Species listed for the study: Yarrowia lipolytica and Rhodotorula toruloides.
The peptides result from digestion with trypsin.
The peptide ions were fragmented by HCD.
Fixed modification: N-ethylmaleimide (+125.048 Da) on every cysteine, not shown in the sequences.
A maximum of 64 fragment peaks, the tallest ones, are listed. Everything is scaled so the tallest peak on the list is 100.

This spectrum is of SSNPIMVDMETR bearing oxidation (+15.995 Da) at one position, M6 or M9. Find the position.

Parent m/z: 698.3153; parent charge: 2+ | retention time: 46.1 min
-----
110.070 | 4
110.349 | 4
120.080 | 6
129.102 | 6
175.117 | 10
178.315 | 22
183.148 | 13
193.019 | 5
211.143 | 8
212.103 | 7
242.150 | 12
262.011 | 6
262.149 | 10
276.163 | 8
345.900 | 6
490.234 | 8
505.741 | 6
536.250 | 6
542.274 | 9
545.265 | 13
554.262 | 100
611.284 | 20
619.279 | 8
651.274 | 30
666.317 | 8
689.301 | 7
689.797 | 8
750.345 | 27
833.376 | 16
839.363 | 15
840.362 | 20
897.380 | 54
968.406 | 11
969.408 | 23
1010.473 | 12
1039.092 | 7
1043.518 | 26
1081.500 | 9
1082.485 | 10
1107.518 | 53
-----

The modification is on M6: SSNPIM[Oxidation]VDMETR. ion(s): y4+ at 536.250, y5+ at 651.274 and y6+ at 750.345 | fits: M6 | does not fit: M9.

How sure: confident
Peak assignments: 175.117 is y1+ | 183.148 is int PI-CO | 211.143 is int PI | 212.103 is int NP | 276.163 is y2+ | 505.741 is y8++ | 536.250 is y4+ | 554.262 is y9++ | 611.284 is y10++ | 651.274 is y5+ | 666.317 is parent-CH4SO++ | 689.797 is parent-NH3++ | 750.345 is y6+ | 833.376 is y7-CH4SO+ | 897.380 is y7+ | 1010.473 is y8+ | 1043.518 is y9-CH4SO+ | 1107.518 is y9+